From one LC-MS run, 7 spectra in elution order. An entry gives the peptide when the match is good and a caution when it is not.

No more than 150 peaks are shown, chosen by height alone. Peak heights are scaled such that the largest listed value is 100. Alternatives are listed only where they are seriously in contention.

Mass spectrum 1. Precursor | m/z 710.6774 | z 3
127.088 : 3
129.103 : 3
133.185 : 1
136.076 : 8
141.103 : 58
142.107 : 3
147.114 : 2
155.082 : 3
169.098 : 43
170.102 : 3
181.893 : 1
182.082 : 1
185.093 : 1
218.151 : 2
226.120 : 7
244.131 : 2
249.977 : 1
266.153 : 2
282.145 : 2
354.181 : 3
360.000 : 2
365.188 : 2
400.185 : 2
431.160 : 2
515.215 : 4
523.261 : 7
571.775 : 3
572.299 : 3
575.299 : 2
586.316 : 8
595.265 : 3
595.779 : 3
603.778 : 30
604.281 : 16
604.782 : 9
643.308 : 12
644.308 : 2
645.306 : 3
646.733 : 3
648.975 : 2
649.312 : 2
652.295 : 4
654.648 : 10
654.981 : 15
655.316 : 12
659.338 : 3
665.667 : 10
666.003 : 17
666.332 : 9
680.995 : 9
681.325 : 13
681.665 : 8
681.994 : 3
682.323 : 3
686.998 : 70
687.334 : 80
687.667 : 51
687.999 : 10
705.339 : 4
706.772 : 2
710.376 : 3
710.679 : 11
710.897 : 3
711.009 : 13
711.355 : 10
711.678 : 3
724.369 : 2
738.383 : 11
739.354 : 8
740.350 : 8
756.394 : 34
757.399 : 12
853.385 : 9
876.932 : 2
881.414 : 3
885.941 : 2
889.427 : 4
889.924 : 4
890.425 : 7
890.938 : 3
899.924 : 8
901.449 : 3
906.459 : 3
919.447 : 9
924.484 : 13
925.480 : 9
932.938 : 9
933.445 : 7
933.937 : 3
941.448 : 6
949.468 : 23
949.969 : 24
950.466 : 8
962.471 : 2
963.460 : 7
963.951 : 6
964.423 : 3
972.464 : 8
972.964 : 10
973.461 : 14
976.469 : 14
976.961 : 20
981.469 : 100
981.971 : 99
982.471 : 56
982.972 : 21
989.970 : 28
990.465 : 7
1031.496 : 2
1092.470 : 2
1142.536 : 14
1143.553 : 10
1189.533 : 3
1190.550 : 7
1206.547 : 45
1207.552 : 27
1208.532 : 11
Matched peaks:
129.10 y1-H2O+
141.10 a2+
142.11 a2+ 13C
147.11 y1+
169.10 b2+
170.10 b2+ 13C
185.09 int PS
218.15 y2+
226.12 int PQ
244.13 int DK
266.15 b3+
282.15 int PPS
354.18 int PQQ
365.19 y3+
400.19 int PSSQ
515.22 int PSSQD
523.26 y5+
571.78 y11-CH4SO++
575.30 b11++
595.27 y11-NH3++
603.78 y11++
604.28 y11++ 13C
604.78 y11++ 13C2
643.31 int PSSQDK
644.31 int PSSQDK 13C
652.30 y6+
654.65 y18+++
654.98 y18+++ 13C
655.32 y18+++ 13C2
687.00 y19+++
687.33 y19+++ 13C
687.67 y19+++ 13C2
688.00 y19+++ 13C3
710.68 parent+++
711.01 parent+++ 13C
724.37 y13++
889.43 y16++
889.92 y16++ 13C
890.43 y16++ 13C2
924.48 b9+
925.48 b9+ 13C
932.94 y17++
933.45 y17++ 13C
949.47 y18-CH4SO++
949.97 y18-CH4SO++ 13C
950.47 y18-CH4SO++ 13C2
972.46 y18-H2O++
972.96 y18-H2O++ 13C
973.46 y18-H2O++ 13C2
981.47 y18++
981.97 y18++ 13C
982.47 y18++ 13C2
982.97 y18++ 13C3
1092.47 y10-NH3+
1206.55 y11+
1207.55 y11+ 13C
Proposed peptides: {"APPSSQDKIPQQNSESAM(ox)AK": 0.99}
Protein match: Polyadenylate-binding protein-interacting protein 1 (PAIP1, Q9H074)
Organism: Homo sapiens

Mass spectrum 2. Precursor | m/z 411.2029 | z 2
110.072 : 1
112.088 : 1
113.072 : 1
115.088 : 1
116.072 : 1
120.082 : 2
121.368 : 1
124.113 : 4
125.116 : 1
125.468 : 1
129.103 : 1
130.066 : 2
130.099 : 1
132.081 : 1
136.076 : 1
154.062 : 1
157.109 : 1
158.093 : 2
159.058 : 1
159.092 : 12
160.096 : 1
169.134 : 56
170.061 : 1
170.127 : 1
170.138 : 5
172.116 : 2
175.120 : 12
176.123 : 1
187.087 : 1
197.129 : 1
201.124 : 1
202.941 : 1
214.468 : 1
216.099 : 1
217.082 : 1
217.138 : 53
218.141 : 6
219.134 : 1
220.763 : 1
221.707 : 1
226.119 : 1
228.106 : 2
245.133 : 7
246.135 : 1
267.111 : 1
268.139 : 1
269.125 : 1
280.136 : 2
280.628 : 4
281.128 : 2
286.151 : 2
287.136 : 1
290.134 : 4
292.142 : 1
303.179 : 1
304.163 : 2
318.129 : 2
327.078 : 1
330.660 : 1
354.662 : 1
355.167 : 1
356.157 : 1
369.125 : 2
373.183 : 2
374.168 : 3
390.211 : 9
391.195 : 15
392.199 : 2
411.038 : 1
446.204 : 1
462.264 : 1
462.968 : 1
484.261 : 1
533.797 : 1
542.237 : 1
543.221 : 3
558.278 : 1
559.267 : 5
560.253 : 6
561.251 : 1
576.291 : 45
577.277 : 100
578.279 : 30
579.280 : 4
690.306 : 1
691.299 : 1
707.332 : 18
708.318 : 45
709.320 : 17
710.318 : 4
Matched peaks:
112.09 imm R-NH3
157.11 y1-H2O+
158.09 y1-NH3+
159.09 imm W
160.10 imm W 13C
175.12 y1+
176.12 y1+ 13C
217.08 int SQ(deam)
217.14 a2+
218.14 a2+ 13C
245.13 b2+
246.14 b2+ 13C
280.14 y4-H2O++
280.63 y4-NH3++
281.13 y4-NH3++ 13C
286.15 y2-H2O+
287.14 y2-NH3+
290.13 int MW-CO
304.16 y2+
318.13 int MW
354.66 y5++
355.17 y5++ 13C
373.18 y3-H2O+
374.17 y3-NH3+
391.20 y3+
392.20 y3+ 13C
559.27 y4-H2O+
560.25 y4-NH3+
561.25 y4-NH3+ 13C
577.28 y4+
578.28 y4+ 13C
579.28 y4+ 13C2
690.31 y5-H2O+
708.32 y5+
709.32 y5+ 13C
710.32 y5+ 13C2
Proposed peptides: {"LMWSQ(deam)R": 0.50, "IMWSQ(deam)R": 0.50}

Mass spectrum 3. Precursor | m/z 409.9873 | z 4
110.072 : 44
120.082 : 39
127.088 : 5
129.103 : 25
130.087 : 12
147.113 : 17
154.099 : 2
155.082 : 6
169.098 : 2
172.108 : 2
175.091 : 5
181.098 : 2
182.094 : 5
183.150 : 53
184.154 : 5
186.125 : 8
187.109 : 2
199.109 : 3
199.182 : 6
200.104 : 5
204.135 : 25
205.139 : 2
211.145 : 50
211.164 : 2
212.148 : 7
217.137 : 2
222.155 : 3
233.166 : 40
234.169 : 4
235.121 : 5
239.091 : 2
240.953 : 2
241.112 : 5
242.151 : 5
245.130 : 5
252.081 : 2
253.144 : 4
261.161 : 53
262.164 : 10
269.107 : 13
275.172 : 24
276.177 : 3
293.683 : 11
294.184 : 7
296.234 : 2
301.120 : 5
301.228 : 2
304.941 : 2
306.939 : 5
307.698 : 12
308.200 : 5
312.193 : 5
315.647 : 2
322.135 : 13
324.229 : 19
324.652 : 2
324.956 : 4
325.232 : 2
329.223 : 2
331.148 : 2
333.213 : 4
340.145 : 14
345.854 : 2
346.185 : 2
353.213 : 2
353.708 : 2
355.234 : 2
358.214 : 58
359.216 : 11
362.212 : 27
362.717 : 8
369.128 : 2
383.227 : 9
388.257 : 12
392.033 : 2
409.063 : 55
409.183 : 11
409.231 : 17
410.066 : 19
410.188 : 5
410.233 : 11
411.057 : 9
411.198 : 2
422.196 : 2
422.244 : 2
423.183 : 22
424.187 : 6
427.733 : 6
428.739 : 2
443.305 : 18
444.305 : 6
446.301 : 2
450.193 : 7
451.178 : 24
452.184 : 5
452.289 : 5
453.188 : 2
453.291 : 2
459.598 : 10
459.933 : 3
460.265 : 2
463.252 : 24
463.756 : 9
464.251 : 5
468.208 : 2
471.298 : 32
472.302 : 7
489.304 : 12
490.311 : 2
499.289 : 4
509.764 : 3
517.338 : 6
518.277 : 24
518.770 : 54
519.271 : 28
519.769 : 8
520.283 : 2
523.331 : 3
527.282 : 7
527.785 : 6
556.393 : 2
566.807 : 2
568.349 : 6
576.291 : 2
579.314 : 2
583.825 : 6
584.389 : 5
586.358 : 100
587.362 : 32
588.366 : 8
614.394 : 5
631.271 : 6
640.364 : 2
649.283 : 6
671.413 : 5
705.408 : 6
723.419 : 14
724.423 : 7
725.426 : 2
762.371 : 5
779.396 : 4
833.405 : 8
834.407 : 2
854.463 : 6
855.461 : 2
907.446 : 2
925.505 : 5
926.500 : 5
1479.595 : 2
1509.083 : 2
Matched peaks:
110.07 imm H
120.08 imm F
129.10 y1-H2O+
130.09 y1-NH3+
147.11 y1+
172.11 int QA-CO
181.10 int PT-H2O
183.15 int PL-CO
184.15 int PL-CO 13C
186.13 y2-H2O+
187.11 y2-NH3+
199.11 int PT
200.10 int QA
204.14 y2+
205.14 y2+ 13C
211.15 int PL
212.15 int PL 13C
217.14 int FP-CO
233.17 a2+
234.17 a2+ 13C
235.12 int HP
241.11 int MH-CO
242.15 int IQ
245.13 int FP
261.16 b2+
262.16 b2+ 13C
269.11 int MH
275.17 y3+
276.18 y3+ 13C
293.68 y6++
294.18 int PTL-H2O
312.19 int PTL
324.23 int PLI
325.23 int PLI 13C
331.15 int QAM
340.15 int AMH
355.23 int LIQ
358.21 b3+
359.22 b3+ 13C
362.21 y7++
362.72 y7++ 13C
383.23 int PTLA
388.26 y4+
427.73 y8++
443.31 a4+
444.31 a4+ 13C
452.29 int PLIQ
453.29 int PLIQ 13C
459.60 y13+++
459.93 y13+++ 13C
460.27 y13+++ 13C2
463.25 y9++
463.76 y9++ 13C
468.21 int QAMH
471.30 b4+
472.30 b4+ 13C
489.30 y5+
490.31 y5+ 13C
518.28 y10-H2O++
518.77 y10-NH3++
519.27 y10-NH3++ 13C
519.77 y10-NH3++ 13C2
527.28 y10++
527.79 y10++ 13C
568.35 y6-H2O+
583.83 y11++
584.39 b5+
586.36 y6+
587.36 y6+ 13C
588.37 y6+ 13C2
640.36 y12++
705.41 y7-H2O+
723.42 y7+
724.42 y7+ 13C
725.43 y7+ 13C2
854.46 y8+
855.46 y8+ 13C
Proposed peptides: {"LFPLIQAMHPTLAGK": 0.99}

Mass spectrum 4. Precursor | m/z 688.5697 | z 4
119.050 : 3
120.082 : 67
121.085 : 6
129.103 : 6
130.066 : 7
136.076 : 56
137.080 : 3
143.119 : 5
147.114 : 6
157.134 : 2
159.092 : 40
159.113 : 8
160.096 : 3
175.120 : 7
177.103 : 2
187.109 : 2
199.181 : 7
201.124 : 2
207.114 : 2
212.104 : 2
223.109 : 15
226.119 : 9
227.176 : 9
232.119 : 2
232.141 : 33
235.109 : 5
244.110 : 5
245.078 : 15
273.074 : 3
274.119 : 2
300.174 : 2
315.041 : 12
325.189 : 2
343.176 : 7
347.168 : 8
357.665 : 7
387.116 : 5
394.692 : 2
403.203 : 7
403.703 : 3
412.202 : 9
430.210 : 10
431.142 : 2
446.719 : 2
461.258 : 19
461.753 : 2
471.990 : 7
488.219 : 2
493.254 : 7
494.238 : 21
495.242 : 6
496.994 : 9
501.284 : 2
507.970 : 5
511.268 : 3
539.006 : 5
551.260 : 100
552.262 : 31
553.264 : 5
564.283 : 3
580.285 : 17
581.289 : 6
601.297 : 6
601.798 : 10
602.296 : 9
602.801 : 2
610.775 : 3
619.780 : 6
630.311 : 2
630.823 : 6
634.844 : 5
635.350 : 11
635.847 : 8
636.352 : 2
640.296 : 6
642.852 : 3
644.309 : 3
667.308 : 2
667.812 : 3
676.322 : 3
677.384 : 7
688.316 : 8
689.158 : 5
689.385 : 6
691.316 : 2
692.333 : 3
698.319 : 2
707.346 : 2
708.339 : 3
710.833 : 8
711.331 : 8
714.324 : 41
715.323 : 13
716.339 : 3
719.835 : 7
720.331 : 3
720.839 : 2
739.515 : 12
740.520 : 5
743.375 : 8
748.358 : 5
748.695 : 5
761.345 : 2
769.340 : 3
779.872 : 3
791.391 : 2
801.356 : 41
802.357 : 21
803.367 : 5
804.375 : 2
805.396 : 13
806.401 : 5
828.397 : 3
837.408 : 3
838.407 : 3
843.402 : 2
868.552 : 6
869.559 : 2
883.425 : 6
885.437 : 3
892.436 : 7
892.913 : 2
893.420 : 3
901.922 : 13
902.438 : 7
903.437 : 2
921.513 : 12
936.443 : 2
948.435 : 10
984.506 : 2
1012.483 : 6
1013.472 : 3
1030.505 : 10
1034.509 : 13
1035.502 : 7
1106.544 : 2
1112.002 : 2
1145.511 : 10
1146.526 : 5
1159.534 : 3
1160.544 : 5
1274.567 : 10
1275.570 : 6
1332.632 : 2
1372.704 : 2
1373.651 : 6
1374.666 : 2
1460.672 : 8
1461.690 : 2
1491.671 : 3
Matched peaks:
120.08 imm F
121.09 imm F 13C
129.10 a2+
136.08 imm Y
137.08 imm Y 13C
159.09 imm W
159.11 int SV-CO
160.10 imm W 13C
175.12 y1+
187.11 int SV
207.11 int FS-CO
226.12 int PQ
232.14 y2+
235.11 int FS
244.11 int GW
245.08 int ED
274.12 int WS
343.18 b3+
347.17 y3+
357.67 y6++
412.20 b4-H2O+
430.21 b4+
431.14 int GEDE
488.22 int WSVD
494.24 y4+
495.24 y4+ 13C
511.27 b5-H2O+
551.26 y5+
552.26 y5+ 13C
553.26 y5+ 13C2
630.31 b11++
640.30 int PQLGED
644.31 b6+
688.32 parent++++
714.32 y6+
715.32 y6+ 13C
801.36 y7+
802.36 y7+ 13C
803.37 y7+ 13C2
804.38 y7+ 13C3
828.40 b15-H2O++
837.41 b15++
892.91 b16-H2O++
893.42 b16-NH3++
901.92 b16++
1034.51 b9+
1372.70 b12+
Proposed peptides: {"VGWSVDFSRPQLGEDEFSYGFDGR as its M+1 isotope": 0.90}
Protein match: Heterogeneous nuclear ribonucleoprotein U-like protein 2 (HNRNPUL2, Q1KMD3)
Organism: Homo sapiens

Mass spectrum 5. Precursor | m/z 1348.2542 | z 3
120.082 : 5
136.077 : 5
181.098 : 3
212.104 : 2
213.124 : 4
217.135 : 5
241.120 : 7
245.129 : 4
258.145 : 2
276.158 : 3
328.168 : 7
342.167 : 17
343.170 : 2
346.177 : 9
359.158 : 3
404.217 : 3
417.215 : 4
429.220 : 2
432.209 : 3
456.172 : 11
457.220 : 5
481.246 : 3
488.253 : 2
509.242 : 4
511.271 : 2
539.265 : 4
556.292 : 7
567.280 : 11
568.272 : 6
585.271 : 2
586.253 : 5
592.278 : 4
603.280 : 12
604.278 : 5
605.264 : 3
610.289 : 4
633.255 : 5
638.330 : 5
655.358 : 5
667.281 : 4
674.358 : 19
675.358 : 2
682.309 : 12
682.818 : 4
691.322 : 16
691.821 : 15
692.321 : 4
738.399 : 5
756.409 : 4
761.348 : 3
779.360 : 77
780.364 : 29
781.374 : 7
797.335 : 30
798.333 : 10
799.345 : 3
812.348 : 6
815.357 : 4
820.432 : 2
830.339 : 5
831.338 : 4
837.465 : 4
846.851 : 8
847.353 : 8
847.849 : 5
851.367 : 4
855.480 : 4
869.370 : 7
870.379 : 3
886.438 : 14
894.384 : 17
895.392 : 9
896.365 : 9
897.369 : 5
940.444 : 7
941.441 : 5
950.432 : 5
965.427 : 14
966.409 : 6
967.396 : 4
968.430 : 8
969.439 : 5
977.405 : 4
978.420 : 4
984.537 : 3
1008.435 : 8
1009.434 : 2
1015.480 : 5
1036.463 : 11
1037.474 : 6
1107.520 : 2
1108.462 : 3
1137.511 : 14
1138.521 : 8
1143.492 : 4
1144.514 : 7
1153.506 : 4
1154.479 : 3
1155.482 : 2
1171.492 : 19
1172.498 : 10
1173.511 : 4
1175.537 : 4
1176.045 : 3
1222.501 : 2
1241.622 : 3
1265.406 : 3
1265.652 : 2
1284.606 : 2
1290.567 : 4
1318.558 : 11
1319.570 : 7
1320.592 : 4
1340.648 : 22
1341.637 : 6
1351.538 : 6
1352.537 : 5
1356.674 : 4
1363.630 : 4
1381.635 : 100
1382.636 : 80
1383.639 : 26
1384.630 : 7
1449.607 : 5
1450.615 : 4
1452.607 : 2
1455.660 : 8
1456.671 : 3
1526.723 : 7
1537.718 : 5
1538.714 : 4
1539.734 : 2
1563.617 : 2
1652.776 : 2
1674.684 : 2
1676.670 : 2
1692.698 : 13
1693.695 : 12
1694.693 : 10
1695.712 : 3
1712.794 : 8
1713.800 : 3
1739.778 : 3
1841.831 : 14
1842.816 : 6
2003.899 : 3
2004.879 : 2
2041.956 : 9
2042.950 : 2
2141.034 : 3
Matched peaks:
120.08 imm F
136.08 imm Y
258.15 y2-H2O+
276.16 y2+
328.17 int PTF-H2O
346.18 int PTF
359.16 int SDGV
404.22 y3+
417.22 int PFTA
456.17 int PEND
488.25 int PFTAA
509.24 int PTFY
567.28 y4+
603.28 int PFTAAD
604.28 int PFTAAD 13C
610.29 int PTFYT
633.26 int PDYQE
682.31 y5+
691.32 y12++
691.82 y12++ 13C
692.32 y12++ 13C2
761.35 y6-H2O+
779.36 y6+
780.36 y6+ 13C
781.37 y6+ 13C2
894.38 y7+
895.39 y7+ 13C
896.37 b8+
897.37 b8+ 13C
965.43 y8+
1036.46 y9+
1037.47 y9+ 13C
1137.51 y10+
1138.52 y10+ 13C
1363.63 y12-H2O+
1381.64 y12+
1382.64 y12+ 13C
1383.64 y12+ 13C2
1537.72 y14+
1538.71 y14+ 13C
1676.67 b14-H2O+
1739.78 y16+
2003.90 y18+
Proposed peptides: {"(ac)-EATPENDPNYFMNEPTFYTSDGVPFTAADPDYQEK": 0.90}
Protein match: Polyadenylate-binding protein-interacting protein 1 (PAIP1, Q9H074)
Organism: Homo sapiens

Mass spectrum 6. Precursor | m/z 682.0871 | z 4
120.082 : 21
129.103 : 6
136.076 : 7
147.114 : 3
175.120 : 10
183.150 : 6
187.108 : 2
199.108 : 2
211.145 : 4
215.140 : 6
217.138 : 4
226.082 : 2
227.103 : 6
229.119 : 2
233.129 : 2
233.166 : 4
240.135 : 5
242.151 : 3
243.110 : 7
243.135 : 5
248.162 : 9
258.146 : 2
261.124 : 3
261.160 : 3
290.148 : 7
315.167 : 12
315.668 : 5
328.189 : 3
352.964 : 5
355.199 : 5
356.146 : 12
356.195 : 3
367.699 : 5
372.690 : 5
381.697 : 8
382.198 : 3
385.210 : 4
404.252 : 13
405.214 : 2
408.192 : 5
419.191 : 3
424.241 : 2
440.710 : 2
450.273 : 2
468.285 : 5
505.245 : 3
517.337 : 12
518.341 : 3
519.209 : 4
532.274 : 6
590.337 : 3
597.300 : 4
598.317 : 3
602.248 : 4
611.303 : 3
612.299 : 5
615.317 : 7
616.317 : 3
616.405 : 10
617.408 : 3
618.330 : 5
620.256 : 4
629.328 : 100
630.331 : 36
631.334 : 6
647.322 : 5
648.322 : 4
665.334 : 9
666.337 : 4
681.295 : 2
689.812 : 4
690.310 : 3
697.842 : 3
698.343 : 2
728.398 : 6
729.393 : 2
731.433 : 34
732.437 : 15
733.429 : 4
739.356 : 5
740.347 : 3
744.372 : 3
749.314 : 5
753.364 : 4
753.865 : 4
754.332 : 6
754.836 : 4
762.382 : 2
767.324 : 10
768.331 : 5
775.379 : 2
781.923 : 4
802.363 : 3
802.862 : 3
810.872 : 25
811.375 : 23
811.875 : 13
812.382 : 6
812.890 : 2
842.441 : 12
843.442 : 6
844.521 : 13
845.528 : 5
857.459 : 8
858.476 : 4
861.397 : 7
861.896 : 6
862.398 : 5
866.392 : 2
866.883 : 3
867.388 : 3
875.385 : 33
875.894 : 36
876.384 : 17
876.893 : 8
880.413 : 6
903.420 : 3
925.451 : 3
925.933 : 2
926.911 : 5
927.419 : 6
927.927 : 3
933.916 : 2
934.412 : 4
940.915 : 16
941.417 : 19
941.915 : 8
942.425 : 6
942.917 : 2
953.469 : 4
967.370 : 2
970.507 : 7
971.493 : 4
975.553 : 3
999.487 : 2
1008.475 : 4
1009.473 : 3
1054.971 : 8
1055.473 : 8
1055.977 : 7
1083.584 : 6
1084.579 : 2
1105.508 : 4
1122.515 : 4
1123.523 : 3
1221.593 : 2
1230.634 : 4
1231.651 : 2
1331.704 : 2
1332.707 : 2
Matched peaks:
120.08 imm F
136.08 imm Y
175.12 y1+
240.14 b2-H2O+
258.15 b2+
290.15 y2+
315.17 y5++
315.67 y5++ 13C
355.20 b3+
356.15 int PEE
356.20 int IQN
372.69 b6-H2O++
381.70 b6++
382.20 b6++ 13C
408.19 int PYF
419.19 y3+
505.25 int PYFP
519.21 int PEEY
532.27 y4+
612.30 y5-NH3+
618.33 int PYFPI
620.26 int PEEYT
629.33 y5+
630.33 y5+ 13C
631.33 y5+ 13C2
647.32 b5-H2O+
648.32 b5-H2O+ 13C
665.33 b5+
666.34 b5+ 13C
728.40 y6+
739.36 b12-NH3++
744.37 b6-H2O+
762.38 b6+
767.32 int PEEYTF
768.33 int PEEYTF 13C
842.44 y7+
843.44 y7+ 13C
857.46 b7-H2O+
925.45 y15++
953.47 y8-NH3+
970.51 y8+
1083.58 y9+
1084.58 y9+ 13C
1331.70 y11+
1332.71 y11+ 13C
Proposed peptides: {"EKPYFPIPEEYTFIQNVPLEDR as its M+1 isotope": 0.90}
Protein match: Heterogeneous nuclear ribonucleoprotein U (HNRNPU, Q00839)
Organism: Homo sapiens

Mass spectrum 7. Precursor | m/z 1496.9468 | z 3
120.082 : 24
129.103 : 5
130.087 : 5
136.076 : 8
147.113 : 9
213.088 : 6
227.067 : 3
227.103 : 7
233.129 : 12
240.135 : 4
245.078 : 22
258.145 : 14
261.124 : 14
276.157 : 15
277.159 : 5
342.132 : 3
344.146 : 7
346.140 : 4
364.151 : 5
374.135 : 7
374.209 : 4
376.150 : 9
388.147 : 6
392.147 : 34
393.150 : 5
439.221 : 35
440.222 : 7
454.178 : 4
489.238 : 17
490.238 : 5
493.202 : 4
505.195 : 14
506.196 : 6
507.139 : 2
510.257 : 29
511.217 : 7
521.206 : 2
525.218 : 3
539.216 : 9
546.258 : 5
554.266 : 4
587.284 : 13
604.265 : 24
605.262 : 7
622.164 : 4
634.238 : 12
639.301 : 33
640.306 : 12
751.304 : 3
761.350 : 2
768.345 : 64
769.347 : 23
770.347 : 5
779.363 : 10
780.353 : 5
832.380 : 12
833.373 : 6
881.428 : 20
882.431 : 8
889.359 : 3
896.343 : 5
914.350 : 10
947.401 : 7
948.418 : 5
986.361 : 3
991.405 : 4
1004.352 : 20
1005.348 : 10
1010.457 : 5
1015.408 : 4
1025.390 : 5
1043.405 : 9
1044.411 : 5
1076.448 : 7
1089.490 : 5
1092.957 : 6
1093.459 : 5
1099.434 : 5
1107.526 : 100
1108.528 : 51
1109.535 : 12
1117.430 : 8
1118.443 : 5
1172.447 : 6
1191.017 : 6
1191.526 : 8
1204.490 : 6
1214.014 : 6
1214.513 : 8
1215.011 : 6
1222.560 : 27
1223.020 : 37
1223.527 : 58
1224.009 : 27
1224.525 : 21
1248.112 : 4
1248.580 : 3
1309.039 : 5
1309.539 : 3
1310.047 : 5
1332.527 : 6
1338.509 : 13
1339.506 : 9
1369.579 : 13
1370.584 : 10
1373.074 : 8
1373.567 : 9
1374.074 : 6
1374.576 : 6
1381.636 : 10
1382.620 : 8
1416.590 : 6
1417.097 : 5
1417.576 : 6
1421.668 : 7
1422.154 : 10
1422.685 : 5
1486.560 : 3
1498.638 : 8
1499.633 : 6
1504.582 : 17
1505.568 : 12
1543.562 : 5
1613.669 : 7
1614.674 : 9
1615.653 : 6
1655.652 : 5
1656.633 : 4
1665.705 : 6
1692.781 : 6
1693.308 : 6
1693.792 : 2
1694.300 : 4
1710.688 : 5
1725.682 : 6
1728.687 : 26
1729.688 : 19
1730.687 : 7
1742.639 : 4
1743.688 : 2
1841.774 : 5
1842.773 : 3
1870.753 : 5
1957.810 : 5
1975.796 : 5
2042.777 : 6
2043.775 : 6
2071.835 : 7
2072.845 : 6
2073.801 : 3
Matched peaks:
120.08 imm F
129.10 y1-H2O+
130.09 y1-NH3+
136.08 imm Y
147.11 y1+
213.09 int PD
227.07 b2-H2O+
227.10 int PE
233.13 int PY-CO
245.08 b2+
258.15 y2-H2O+
261.12 int PY
276.16 y2+
277.16 y2+ 13C
342.13 int DPE
344.15 int LDD
364.15 a3+
374.14 b3-H2O+
374.21 int PYL
376.15 int PDY
392.15 b3+
393.15 b3+ 13C
439.22 y3+
440.22 y3+ 13C
489.24 int DPYL
490.24 int DPYL 13C
505.20 int PDYE
506.20 int PDYE 13C
510.26 y4+
511.22 a4+
521.21 b4-H2O+
539.22 b4+
554.27 y9++
604.27 int PYLDD
634.24 int PDYEE
639.30 y5+
640.31 y5+ 13C
751.30 b6+
768.35 y6+
769.35 y6+ 13C
770.35 y6+ 13C2
881.43 y7+
882.43 y7+ 13C
896.34 b7-H2O+
1015.41 a8+
1025.39 b8-H2O+
1043.41 b8+
1044.41 b8+ 13C
1076.45 y18-NH3++
1107.53 y9+
1108.53 y9+ 13C
1109.54 y9+ 13C2
1172.45 b9+
1222.56 y10+
1655.65 b14-H2O+
1656.63 b14-NH3+
1870.75 b17-H2O+
1975.80 y35++
2042.78 b19-H2O+
2043.78 b19-H2O+ 13C
Proposed peptides: {"EDFFPDYEEN(deam)GTDLSGAGDPYLDDIDDEMDPEIEEAYEK": 0.85}
Protein match: Polyadenylate-binding protein-interacting protein 1 (PAIP1, Q9H074)
Organism: Homo sapiens

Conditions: The sample derives from Homo sapiens. The digestion used trypsin. Fragmentation: HCD.